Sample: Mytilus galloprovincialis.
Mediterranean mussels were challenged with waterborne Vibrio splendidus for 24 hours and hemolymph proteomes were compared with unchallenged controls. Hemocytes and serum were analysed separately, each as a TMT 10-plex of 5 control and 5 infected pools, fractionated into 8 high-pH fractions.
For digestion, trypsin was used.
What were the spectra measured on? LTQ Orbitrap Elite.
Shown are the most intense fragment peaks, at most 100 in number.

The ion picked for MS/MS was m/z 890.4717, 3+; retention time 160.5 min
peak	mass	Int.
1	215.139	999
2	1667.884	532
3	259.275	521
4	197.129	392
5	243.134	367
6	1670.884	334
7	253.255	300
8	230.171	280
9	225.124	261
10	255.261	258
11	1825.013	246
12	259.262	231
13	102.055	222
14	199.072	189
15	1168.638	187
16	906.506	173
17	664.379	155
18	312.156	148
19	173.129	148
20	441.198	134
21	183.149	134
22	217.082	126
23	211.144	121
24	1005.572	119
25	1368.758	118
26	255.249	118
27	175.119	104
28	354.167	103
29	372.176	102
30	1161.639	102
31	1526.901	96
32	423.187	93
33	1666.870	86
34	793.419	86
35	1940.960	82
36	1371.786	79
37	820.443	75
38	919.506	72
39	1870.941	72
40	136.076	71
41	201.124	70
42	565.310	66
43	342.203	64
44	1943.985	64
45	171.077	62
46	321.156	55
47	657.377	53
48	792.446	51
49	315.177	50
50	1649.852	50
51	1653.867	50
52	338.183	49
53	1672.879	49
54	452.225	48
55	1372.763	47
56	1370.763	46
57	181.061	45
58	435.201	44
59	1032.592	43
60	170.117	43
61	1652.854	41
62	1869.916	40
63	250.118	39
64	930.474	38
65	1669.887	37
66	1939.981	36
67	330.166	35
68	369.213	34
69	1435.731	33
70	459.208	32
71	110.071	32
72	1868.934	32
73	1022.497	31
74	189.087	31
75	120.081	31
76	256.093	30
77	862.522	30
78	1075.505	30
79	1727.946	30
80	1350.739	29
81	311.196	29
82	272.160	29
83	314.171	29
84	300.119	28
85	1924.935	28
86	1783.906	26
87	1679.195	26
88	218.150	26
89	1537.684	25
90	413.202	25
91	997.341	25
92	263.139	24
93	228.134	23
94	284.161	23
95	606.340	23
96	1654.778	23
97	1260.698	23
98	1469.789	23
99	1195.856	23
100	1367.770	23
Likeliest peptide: ELESIASDPSDK(tmt)YVLEVLNYR
Probability: 0.99
Not ruled out: none in contention
Formula: C116[13C]4H190N27[15N]O40; Precursor mass error: +5.0 ppm; Bonds covered: 14 of 20; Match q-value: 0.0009; Precursor neutral mass: 2668.393 Da
Fragment ions:
| m/z | ion |
|---|---|
| 102.055 | a(1) |
| 136.076 | immonium Y |
| 175.119 | y(1) |
| 215.139 | a(2) |
| 225.124 | b(2)-18 |
| 230.171 | cleaved tag |
| 243.134 | b(2) |
| 272.160 | int. SIA |
| 300.119 | int. SDP |
| 312.156 | int. LES-18 |
| 321.156 | y(2)-17 |
| 330.166 | int. LES |
| 338.183 | y(2) |
| 342.203 | int. VLE |
| 354.167 | b(3)-18 |
| 372.176 | b(3) |
| 435.201 | y(3)-17 |
| 441.198 | b(4)-18 |
| 452.225 | y(3) |
| 459.208 | b(4) |
| 565.310 | y(4) |
| 657.377 | int. PSDK(tmt) |
| 664.379 | y(5) |
| 793.419 | y(6) |
| 820.443 | int. PSDK(tmt)Y |
| 906.506 | y(7) |
| 919.506 | int. PSDK(tmt)YV |
| 930.474 | b(15)-17^2+ |
| 1005.572 | y(8) |
| 1168.638 | y(9) |
| 1727.946 | y(12) |
| 1825.013 | y(13) |